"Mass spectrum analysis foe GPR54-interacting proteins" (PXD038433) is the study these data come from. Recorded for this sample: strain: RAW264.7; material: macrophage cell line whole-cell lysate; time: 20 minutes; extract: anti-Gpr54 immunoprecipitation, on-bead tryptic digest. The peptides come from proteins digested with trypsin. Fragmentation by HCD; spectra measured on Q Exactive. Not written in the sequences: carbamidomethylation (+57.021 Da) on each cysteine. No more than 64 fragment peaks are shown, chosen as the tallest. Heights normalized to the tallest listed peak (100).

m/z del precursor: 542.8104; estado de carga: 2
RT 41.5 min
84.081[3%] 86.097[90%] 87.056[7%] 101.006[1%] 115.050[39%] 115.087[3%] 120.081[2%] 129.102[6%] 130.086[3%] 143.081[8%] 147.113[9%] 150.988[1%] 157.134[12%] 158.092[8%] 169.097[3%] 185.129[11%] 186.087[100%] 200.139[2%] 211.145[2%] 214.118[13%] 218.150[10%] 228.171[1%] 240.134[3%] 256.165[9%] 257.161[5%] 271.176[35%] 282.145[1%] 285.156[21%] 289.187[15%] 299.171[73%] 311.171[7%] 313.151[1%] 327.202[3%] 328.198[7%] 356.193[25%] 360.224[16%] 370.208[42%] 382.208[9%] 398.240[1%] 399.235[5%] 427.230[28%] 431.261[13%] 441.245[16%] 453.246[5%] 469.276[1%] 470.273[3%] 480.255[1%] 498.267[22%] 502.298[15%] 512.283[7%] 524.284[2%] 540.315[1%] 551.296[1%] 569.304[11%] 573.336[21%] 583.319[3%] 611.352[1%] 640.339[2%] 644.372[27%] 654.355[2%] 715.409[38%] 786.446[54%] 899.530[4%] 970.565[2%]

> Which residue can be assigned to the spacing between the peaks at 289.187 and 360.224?
The step is 71.037; alanine (A) has residue mass 71.037 and matches it.

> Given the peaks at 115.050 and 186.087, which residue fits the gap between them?
The spacing comes out at 71.037. That corresponds to alanine (A), residue mass 71.037.

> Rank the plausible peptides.
(+43.01)-AAIAAAAAAAAAK
Confidence: strong
Could also be: none

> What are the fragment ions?
  147.113 y1
  218.150 y2
  289.187 y3
  360.224 y4
  431.261 y5
  502.298 y6
  573.336 y7
  644.372 y8
  715.409 y9
  786.446 y10
  899.530 y11
  970.565 y12
  115.050 b1
  186.087 b2
  299.171 b3
  370.208 b4
  441.245 b5
  512.283 b6
  583.319 b7
  654.355 b8
  129.102 y1-H2O
  130.086 y1-NH3
  200.139 y2-H2O
  87.056 a1
  158.092 a2
  271.176 a3
  115.087 int. AA-CO
  143.081 int. AA
  157.134 int. AI-CO
  185.129 int. AI
  214.118 int. AAA
  256.165 int. AIA
  285.156 int. AAAA
  327.202 int. AIAA
  84.081 immonium K-NH3
  86.097 immonium L/I

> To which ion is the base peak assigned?
m/z 186.087 = b2; the first 2 residues (AA), charge 1+.